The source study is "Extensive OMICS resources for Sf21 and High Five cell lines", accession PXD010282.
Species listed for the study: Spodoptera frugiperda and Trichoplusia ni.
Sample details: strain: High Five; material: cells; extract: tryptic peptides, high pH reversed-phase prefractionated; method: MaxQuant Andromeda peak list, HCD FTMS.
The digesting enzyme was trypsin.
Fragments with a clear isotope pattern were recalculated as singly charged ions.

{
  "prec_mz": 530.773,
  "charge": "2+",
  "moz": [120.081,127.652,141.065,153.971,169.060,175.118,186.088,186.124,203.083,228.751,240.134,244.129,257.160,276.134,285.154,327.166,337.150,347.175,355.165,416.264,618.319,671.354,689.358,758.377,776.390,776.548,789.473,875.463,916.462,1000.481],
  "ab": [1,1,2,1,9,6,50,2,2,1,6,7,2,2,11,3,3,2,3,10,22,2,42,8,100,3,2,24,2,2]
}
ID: ANVSASDLQR [99%]
Mods: none; Elemental formula: C42H73N15O17; Intensity explained: 87%; Backbone bonds with an ion: 7 of 9; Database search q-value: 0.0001; Protein: DNA replication factor Cdt1 (LOC113501262, A0A7E5WBR5); Residues: 559-568; Protein's organism: Trichoplusia ni; Measured neutral mass: 1059.531 Da
Peak annotations: y1 (175.118); y3 (416.264); y5 (618.319); y6 (689.358); y7 (776.390); y8 (875.463); b2 (186.088); b3 (285.154); b8 (758.377); y6-18 (671.354); b2-17 (169.060); b4-17 (355.165); a3 (257.160)